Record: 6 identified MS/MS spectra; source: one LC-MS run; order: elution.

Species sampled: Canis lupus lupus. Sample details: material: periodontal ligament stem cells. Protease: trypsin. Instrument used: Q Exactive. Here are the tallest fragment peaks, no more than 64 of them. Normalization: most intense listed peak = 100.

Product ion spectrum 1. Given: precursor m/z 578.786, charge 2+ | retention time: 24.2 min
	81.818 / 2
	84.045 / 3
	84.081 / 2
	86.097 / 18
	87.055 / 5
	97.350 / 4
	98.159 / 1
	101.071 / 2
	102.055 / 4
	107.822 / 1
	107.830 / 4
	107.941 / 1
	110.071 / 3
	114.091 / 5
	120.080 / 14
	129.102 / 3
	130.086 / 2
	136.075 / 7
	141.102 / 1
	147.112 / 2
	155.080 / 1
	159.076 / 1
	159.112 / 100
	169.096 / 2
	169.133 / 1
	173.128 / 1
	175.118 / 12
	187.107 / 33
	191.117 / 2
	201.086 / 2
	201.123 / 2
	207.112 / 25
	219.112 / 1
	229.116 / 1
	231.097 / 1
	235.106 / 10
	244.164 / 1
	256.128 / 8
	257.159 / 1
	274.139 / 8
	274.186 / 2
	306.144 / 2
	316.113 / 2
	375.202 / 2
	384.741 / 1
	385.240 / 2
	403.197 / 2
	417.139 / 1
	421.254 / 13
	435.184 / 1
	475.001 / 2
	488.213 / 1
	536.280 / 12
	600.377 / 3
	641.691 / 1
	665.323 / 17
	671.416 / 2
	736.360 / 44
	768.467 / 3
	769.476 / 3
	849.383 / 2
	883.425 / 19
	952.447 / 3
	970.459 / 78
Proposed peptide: SVSFAEDFVR
Certainty: confident, 99%
Lower-ranked matches: -
Assignments: y1 = 175.118, y2 = 274.186, y3 = 421.254, y4 = 536.280, y5 = 665.323, y6 = 736.360, y7 = 883.425, y8 = 970.459, b2 = 187.107, b3 = 274.139, y2-NH3 = 257.159, y8-H2O = 952.447, b2-H2O = 169.096, b3-H2O = 256.128, b4-H2O = 403.197, a2 = 159.112, int(FA-CO) = 191.117, int(AE) = 201.086, int(SF-CO) = 207.112, int(FA) = 219.112, int(SF) = 235.106, int(SFA) = 306.144, int(AED) = 316.113, int(SFAE) = 435.184, imm. E-H2O = 84.045, imm. E = 102.055, imm. F = 120.080

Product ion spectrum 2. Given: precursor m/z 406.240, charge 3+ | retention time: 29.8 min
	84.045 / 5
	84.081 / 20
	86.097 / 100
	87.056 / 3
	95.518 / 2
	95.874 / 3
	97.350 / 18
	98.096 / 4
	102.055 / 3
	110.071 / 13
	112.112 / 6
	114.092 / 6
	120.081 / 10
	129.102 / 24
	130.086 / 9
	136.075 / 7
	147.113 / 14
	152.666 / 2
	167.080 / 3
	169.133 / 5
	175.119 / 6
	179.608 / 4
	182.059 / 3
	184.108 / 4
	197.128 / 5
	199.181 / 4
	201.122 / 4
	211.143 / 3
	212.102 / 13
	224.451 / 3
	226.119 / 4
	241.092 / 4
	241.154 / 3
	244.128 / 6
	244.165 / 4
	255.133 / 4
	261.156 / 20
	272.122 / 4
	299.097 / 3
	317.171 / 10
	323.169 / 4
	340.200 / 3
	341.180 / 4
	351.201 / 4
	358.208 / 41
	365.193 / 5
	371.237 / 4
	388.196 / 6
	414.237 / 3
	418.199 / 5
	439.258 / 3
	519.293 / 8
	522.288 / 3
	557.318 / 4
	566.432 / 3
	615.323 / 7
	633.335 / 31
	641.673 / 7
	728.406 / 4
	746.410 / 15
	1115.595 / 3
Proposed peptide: [+26.0157]-ELHINLIPNK
Certainty: fairly confident, 85%
Lower-ranked matches: something else - doubtful, 15%
Assignments: y1 = 147.113, y2 = 261.156, y3 = 358.208, y3++ = 179.608, b4 = 519.293, b5 = 633.335, b5++ = 317.171, y1-H2O = 129.102, y1-NH3 = 130.086, y2-NH3 = 244.128, y3-H2O = 340.200, y3-NH3 = 341.180, b3-H2O = 388.196, b5-H2O = 615.323, b6-H2O = 728.406, a2 = 241.154, int(PN-CO) = 184.108, int(IP) = 211.143, int(PN) = 212.102, int(HIN) = 365.193, imm. E-H2O = 84.045, imm. K-NH3 = 84.081, imm. L/I = 86.097, imm. N = 87.056, imm. E = 102.055, imm. H = 110.071

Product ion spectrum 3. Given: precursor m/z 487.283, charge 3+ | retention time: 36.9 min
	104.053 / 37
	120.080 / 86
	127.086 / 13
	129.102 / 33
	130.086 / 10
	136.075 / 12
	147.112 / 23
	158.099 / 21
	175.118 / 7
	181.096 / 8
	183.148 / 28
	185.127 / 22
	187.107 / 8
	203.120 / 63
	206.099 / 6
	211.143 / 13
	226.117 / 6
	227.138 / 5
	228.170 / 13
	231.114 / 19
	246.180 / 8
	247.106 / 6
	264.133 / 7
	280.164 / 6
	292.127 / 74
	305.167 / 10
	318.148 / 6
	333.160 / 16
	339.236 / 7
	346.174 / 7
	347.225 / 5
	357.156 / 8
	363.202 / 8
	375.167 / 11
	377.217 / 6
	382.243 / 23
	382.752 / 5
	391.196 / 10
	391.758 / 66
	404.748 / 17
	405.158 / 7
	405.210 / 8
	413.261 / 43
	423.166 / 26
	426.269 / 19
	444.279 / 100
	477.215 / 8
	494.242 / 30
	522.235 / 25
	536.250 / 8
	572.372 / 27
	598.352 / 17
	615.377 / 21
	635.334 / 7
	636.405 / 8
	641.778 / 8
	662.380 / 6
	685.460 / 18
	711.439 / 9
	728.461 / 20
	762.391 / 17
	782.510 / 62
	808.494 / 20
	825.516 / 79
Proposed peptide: MVSGFIPLK[+43.0058]PTVK
Certainty: fairly confident, 90%
Lower-ranked matches: -
Assignments: y1 = 147.112, y2 = 246.180, y3 = 347.225, y4 = 444.279, y5 = 615.377, y6 = 728.461, y7 = 825.516, y7++ = 413.261, b2 = 231.114, b3 = 318.148, b4 = 375.167, b5 = 522.235, y1-H2O = 129.102, y1-NH3 = 130.086, y2-H2O = 228.170, y4-H2O = 426.269, y5-NH3 = 598.352, y6-NH3 = 711.439, y7-NH3 = 808.494, y7-NH3++ = 404.748, b4-H2O = 357.156, a2 = 203.120, a5 = 494.242, int(IP-CO) = 183.148, int(VS) = 187.107, int(IP) = 211.143, int(SGF) = 292.127, int(PLK[+43.0058]) = 382.243, int(VSGF) = 391.196, int(SGFI) = 405.210, imm. M = 104.053, imm. F = 120.080

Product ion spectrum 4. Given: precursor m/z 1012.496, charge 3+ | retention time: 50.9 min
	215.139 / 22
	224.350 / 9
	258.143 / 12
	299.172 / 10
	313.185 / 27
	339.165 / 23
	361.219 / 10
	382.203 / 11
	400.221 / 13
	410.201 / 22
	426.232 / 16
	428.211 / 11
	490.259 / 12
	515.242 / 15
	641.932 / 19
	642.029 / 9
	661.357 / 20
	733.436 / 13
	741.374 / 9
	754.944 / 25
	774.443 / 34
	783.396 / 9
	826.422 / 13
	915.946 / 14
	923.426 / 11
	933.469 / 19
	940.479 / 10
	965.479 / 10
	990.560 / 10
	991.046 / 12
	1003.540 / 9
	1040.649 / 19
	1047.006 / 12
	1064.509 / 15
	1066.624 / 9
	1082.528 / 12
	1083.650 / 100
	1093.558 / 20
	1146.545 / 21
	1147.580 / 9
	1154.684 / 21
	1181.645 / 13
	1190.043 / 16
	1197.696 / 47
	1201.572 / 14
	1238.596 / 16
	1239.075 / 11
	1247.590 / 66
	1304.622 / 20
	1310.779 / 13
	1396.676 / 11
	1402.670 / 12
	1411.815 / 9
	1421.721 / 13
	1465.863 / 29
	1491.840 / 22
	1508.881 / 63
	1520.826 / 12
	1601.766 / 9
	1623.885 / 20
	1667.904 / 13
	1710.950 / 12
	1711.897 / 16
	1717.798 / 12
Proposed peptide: ELGGAIDSGAAYVLEQATSHMGNSTQTAVR picked at isotope +1
Certainty: fairly confident, 90%
Lower-ranked matches: -
Assignments: y9 = 933.469, y10 = 1064.509, y11 = 1201.572, y16 = 1717.798, y17++ = 915.946, y18++ = 965.479, y19++ = 1047.006, y20++ = 1082.528, y22++ = 1146.545, y24++ = 1247.590, y28++ = 1396.676, b5 = 428.211, y24-H2O++ = 1238.596, y24-NH3++ = 1239.075, b4-H2O = 339.165, b5-H2O = 410.201, a2 = 215.139, a5 = 400.221, int(LGGA) = 299.172

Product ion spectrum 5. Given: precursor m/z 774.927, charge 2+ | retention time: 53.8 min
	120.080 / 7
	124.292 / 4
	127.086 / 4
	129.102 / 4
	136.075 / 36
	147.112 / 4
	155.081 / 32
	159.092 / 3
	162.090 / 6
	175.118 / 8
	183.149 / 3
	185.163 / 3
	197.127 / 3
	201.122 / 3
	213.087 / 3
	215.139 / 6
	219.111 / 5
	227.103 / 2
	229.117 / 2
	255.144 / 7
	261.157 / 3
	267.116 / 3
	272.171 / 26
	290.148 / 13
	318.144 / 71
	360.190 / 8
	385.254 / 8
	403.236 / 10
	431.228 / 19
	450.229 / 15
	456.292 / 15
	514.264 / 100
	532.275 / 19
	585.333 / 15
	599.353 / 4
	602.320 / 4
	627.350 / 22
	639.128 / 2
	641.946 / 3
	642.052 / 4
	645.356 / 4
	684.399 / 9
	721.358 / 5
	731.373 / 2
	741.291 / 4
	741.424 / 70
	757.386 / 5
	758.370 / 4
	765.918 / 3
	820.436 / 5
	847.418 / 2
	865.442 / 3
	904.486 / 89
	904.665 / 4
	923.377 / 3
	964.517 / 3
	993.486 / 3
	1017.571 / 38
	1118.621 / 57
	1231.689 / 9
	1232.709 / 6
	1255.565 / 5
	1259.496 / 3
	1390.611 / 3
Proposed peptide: [+26.0157]-AGYLTLYGVEALPR
Certainty: fairly confident, 90%
Lower-ranked matches: -
Assignments: y1 = 175.118, y2 = 272.171, y3 = 385.254, y4 = 456.292, y5 = 585.333, y6 = 684.399, y7 = 741.424, y8 = 904.486, y9 = 1017.571, y10 = 1118.621, b2 = 155.081, b3 = 318.144, b4 = 431.228, b5 = 532.275, b6 = 645.356, b8 = 865.442, b9 = 964.517, y2-NH3 = 255.144, b5-H2O = 514.264, b6-H2O = 627.350, a2 = 127.086, a3 = 290.148, a4 = 403.236, parent-H2O++ = 765.918, int(LT-H2O) = 197.127, int(VE-CO) = 201.122, int(LT) = 215.139, int(VE) = 229.117, imm. Y = 136.075

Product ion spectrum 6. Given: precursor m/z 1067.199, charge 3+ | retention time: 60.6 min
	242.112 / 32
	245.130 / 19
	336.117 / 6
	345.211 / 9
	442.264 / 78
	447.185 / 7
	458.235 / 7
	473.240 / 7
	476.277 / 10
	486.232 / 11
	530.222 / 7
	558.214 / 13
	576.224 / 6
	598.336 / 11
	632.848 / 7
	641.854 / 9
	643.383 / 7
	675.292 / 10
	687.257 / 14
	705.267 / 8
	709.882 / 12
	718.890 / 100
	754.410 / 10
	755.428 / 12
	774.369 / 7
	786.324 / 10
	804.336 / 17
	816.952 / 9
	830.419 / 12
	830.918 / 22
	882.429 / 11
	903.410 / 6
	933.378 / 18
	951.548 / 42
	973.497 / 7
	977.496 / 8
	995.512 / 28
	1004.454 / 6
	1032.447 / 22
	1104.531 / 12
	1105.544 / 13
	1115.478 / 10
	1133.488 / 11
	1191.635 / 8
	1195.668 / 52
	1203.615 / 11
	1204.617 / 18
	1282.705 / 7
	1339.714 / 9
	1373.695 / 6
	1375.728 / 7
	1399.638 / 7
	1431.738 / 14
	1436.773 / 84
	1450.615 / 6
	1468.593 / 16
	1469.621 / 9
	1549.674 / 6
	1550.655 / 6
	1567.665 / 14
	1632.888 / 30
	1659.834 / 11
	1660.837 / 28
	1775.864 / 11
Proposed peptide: EEGPYEVEVTYDGVPVPGSPFPVEALPPTK
Certainty: confident, 99%
Lower-ranked matches: -
Assignments: y3 = 345.211, y4 = 442.264, y7 = 755.428, y9 = 951.548, y9++ = 476.277, y11 = 1195.668, y11++ = 598.336, y12 = 1282.705, y12++ = 641.854, y13 = 1339.714, y14 = 1436.773, y14++ = 718.890, y16 = 1632.888, y16++ = 816.952, b5 = 576.224, b6 = 705.267, b7 = 804.336, b8 = 933.378, b9 = 1032.447, b10 = 1133.488, b13 = 1468.593, b14 = 1567.665, y12-H2O++ = 632.848, y14-H2O++ = 709.882, b5-H2O = 558.214, b6-H2O = 687.257, b7-H2O = 786.324, b10-H2O = 1115.478, b14-H2O = 1549.674, a9 = 1004.454, int(PGS) = 242.112, int(YDG) = 336.117, int(EGPY) = 447.185, int(FPVE) = 473.240, int(PGSPF) = 486.232